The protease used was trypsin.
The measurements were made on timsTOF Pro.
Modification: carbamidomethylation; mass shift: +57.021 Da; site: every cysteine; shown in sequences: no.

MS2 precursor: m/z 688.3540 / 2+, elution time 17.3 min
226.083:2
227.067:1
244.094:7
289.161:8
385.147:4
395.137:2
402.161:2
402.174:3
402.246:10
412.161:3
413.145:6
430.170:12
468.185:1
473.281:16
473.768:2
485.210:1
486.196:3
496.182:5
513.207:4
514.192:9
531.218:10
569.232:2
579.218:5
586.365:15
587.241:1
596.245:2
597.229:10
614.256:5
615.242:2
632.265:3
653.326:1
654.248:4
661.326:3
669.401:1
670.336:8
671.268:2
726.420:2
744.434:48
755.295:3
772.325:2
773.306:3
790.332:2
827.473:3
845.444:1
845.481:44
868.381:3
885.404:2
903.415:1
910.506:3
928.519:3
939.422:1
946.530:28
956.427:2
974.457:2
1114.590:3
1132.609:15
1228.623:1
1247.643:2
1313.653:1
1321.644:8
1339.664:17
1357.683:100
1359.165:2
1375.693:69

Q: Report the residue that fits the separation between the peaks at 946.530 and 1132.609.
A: The residue matching the gap of 186.079 is tryptophan (W), residue mass 186.079.

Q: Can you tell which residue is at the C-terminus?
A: Arginine (R).

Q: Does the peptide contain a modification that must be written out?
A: Negative.

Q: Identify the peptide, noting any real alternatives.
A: QDWTTGTLALGGR
Confidence: 90%
Could also be: -

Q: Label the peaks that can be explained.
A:
1375.693 prec
744.434 y8
845.481 y9
946.530 y10
473.281 y5
1132.609 y11
586.365 y6
430.170 b3
531.218 b4
402.246 y4
514.192 b4-NH3
289.161 y3
244.094 b2
413.145 b3-NH3
614.256 b5-H2O
513.207 b4-H2O
928.519 y10-H2O
827.473 y9-H2O
773.306 b7-NH3
1114.590 y11-H2O
402.174 a3
632.265 b5
412.161 b3-H2O
226.083 b2-H2O
772.325 b7-H2O
885.404 b8-H2O
615.242 b5-NH3
1247.643 y12
473.768 y10(2+)
726.420 y8-H2O
790.332 b7
974.457 b9
227.067 b2-NH3
669.401 y7-H2O
903.415 b8